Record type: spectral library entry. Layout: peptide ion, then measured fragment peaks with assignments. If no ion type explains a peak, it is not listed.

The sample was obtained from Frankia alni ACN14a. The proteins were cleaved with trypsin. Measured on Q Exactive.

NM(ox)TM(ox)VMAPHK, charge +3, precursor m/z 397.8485
84.08 27 immonium K-NH3
87.06 15 a1
104.05 44 immonium M
110.07 100 immonium H
129.10 37 y1-H2O
130.09 9 y1-NH3
147.11 21 y1
191.12 16 y3++
262.09 18 b2
266.16 25 y2-H2O
284.17 44 y2
363.13 8 b3
381.22 59 y3
452.26 41 y4
510.17 18 b4
583.30 24 y5
609.24 15 b5
682.37 15 y6
ID confidence: 99%